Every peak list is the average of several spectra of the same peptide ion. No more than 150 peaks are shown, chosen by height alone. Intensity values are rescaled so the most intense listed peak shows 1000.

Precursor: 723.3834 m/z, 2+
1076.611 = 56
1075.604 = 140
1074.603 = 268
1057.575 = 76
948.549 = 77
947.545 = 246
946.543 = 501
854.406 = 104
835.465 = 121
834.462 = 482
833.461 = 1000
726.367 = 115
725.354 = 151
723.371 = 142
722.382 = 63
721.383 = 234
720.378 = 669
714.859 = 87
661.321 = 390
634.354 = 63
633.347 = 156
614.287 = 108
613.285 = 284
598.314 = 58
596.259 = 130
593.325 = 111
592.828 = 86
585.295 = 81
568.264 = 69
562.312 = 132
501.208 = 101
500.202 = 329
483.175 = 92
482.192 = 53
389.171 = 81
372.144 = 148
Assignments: 562.31 y6, 633.35 y7, 720.38 y8, 833.46 y9, 946.54 y10, 1074.60 y11, 372.14 b4, 500.20 b5, 613.29 b6, 726.37 b7, 1057.58 y11-17, 592.83 y12-18^2, 482.19 b5-18, 483.18 b5-17, 596.26 b6-17, 585.30 a6, 714.86 parent-17^2, 723.37 parent^2, 501.21 b5 13C, 593.33 y12-18^2 13C, 614.29 b6 13C, 634.35 y7 13C, 721.38 y8 13C, 722.38 y8 13C2, 834.46 y9 13C, 835.47 y9 13C2, 947.55 y10 13C, 948.55 y10 13C2, 1075.60 y11 13C, 1076.61 y11 13C2
Peptide candidates:
#1 DGAQQIISATTAAAK (90%)
PTMs: none
Chemical formula: C60H104N18O23
Matched intensity: 88%
Cleavages seen: 6 of 14
Residues whose order the peaks leave open: D1-Q4, T10-K15

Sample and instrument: The specimen is from Zea mays. Fragmentation: CID.